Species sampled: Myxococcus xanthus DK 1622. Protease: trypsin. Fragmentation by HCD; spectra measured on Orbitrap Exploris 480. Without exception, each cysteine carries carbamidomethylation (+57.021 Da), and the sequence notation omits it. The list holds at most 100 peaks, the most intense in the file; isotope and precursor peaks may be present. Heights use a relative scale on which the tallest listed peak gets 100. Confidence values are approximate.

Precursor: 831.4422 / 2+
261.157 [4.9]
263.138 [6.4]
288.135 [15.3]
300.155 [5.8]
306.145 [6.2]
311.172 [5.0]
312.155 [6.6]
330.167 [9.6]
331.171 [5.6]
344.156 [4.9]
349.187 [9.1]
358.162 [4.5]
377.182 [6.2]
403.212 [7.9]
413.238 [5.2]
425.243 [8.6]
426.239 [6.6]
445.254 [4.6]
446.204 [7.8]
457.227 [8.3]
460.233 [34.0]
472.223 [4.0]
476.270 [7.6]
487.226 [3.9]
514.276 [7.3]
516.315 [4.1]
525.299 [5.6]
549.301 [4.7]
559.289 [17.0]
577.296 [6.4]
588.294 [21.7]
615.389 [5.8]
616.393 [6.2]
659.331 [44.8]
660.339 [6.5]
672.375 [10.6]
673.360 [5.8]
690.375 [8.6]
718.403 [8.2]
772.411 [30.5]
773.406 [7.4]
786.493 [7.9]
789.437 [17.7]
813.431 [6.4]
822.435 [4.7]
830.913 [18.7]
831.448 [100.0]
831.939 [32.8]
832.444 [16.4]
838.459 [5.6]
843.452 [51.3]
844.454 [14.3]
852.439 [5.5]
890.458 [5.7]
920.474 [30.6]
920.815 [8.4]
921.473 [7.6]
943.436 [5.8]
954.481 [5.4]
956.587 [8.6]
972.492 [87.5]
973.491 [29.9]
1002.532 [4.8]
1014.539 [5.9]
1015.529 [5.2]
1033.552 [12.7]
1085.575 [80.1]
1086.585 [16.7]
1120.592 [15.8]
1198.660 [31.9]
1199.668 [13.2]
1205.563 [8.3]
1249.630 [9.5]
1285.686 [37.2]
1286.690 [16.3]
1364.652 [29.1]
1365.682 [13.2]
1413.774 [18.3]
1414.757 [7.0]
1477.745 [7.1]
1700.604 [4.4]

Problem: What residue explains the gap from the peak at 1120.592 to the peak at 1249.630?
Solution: The peaks are 129.038 apart, matching glutamate (E) with residue mass 129.043.

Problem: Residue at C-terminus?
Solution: Lysine (K).

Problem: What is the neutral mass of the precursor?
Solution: That works out to 1660.870 Da: (m/z − 1.00728) × 2.

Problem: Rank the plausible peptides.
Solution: LAIDESLMAELESIK
P(correct): 90%

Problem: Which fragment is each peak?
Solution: b4 at 413.238, y4 at 476.270, y6 at 718.403, y7-NH3 at 772.411, y7 at 789.437, p-H2O^2+ at 822.435, y8 at 920.474, y8 isotope at 921.473, y9 at 1033.552, y10 at 1120.592, y11 at 1249.630, y12 at 1364.652, y13 at 1477.745

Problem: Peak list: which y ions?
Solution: y4, y6, y7, y8, y9, y10, y11, y12 and y13.

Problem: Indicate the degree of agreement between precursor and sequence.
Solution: Referenced to the computed m/z of 831.4369, the error is +6.3 ppm.

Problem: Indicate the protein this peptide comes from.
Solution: Signal recognition particle protein (ffh, Q1D2W0), residues 204 to 218.

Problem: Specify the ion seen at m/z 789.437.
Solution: m/z 789.437 represents y7, namely the last 7 residues (AELESIK), charge 1+.